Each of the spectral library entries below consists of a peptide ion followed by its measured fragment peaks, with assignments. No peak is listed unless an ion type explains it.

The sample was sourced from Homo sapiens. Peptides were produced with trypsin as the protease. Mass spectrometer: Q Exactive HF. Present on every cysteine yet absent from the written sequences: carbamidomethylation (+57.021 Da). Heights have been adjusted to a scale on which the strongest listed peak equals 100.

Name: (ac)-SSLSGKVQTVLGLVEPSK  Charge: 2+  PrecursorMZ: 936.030
129.102 57 [y1-H2O+]
130.085 8 [y1-NH3+]
147.113 32 [y1+]
234.144 14 [y2+]
273.155 10 [int. SGK]
330.165 14 [b3+]
331.198 100 [y3+]
417.199 17 [b4+]
442.228 19 [y4-H2O+]
460.242 19 [y4+]
559.303 11 [y5+]
701.389 33 [b7+]
842.495 11 [y8+]
1170.651 29 [y11+]
1269.721 18 [y12+]
How sure: 0.99

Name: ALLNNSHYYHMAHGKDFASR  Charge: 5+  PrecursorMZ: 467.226
110.072 100 [imm(H)]
112.087 4 [imm(R-NH3)]
120.081 3 [imm(F)]
136.076 4 [imm(Y)]
157.134 44 [a2+]
175.119 5 [y1+]
185.128 6 [b2+]
333.189 4 [y3+]
459.233 4 [y8++]
459.734 5 [y8++ iso1]
480.257 13 [y4+]
573.937 4 [y14+++]
595.283 12 [y5+]
628.797 5 [y11++]
678.974 5 [y17+++]
710.330 5 [y12++]
780.395 17 [y7+]
791.856 10 [y13++]
917.458 5 [y8+]
988.495 6 [y9+]
How sure: 0.99

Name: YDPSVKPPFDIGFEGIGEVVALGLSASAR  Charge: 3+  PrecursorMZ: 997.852
120.081 39 [imm(F)]
136.076 24 [imm(Y)]
143.118 4 [int. IG-CO]
167.082 4 [int. PS-H2O]
171.113 5 [int. IG]
175.119 15 [y1+]
177.102 4 [int. GF-CO]
185.092 5 [int. PS]
185.129 3 [int. AL]
187.072 11 [int. EG]
205.096 4 [int. GF]
217.133 5 [int. PF-CO]
245.128 7 [int. PF]
251.102 5 [a2+]
266.151 14 [int. PSV-H2O]
279.098 11 [b2+]
284.160 14 [int. PSV]
286.140 6 [int. DIG]
333.188 12 [y3+]
334.140 6 [int. GFE]
357.176 3 [int. EGIG]
360.157 3 [int. PFD]
404.226 15 [y4+]
412.256 13 [int. PSVK]
445.171 3 [b4-H2O+]
473.238 6 [y5-H2O+]
491.260 22 [y5+]
544.243 12 [b5-H2O+]
562.250 15 [b5+]
570.291 5 [int. PPFDI]
604.343 18 [y6+]
661.362 100 [y7+]
757.416 3 [y8-NH3+]
774.453 43 [y8+]
845.483 59 [y9+]
944.552 71 [y10+]
1043.623 30 [y11+]
1146.532 5 [b10+]
1151.603 5 [y23++]
1172.654 14 [y12+]
1229.683 55 [y13+]
1259.613 12 [b11+]
1316.636 4 [b12+]
1399.768 15 [y15+]
1528.833 4 [y16+]
How sure: 0.99

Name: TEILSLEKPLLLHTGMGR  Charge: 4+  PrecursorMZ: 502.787
110.071 53 [imm(H)]
173.129 30 [int. LS-CO]
175.118 8 [y1+]
183.149 11 [int. PL-CO]
201.123 42 [int. LS]
203.103 100 [a2+]
211.144 10 [int. PL]
231.097 54 [b2+]
320.650 13 [y6-H2O++]
324.227 10 [int. PLL]
329.656 10 [y6++]
330.163 6 [int. SLE]
420.202 25 [y4+]
521.250 35 [y5+]
538.805 14 [y10-H2O++]
547.810 57 [y10++]
611.857 12 [y11++]
658.307 40 [y6+]
676.377 7 [y12++]
771.388 26 [y7+]
776.434 24 [y14++]
884.476 11 [y8+]
1094.614 54 [y10+]
How sure: 0.99